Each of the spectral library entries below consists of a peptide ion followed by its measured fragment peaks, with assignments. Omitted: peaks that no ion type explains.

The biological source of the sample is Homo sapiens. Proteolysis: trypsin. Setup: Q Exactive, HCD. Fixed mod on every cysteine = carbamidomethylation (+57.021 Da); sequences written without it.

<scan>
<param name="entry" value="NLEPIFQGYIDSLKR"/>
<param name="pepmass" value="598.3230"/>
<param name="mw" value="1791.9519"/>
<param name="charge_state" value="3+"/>
<x>136.076 173.128 175.118 183.112 183.149 200.138 201.123 211.108 211.143 228.134 242.186 357.176 503.330 540.292 613.824 618.351 670.368 718.894 731.441 774.408 783.416 951.525 1079.585 1226.651</x>
<ab>13 60 28 18 29 88 26 20 25 59 15 42 17 14 29 14 16 100 17 25 14 50 20 30</ab>
<ann>"Imm-Y" "internal-SL-CO" "y1" "internal-SL-H2O" "internal-PI-CO" "a2" "internal-SL" "b2-NH3" "internal-PI" "b2" "internal-LK" "b3" "y4" "y9++" "y10++" "y5" "y11++" "y12++" "y6" "y13-H2O++" "y13++" "y8" "y9" "y10"</ann>
</scan>
Match confidence: confident

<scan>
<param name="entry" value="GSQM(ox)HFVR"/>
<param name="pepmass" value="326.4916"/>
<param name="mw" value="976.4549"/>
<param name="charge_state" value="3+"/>
<x>72.081 110.071 117.066 145.060 175.118 274.186 279.660 307.484 320.488 353.177 408.695 421.254 558.313</x>
<ab>37 32 64 43 35 32 29 28 20 43 100 59 35</ab>
<ann>"Imm-V" "Imm-H" "a2" "b2" "y1" "y2" "y4++" "y7+++" "parent-H2O+++" "y5++" "y6-NH3++" "y3" "y4"</ann>
</scan>
Match confidence: confident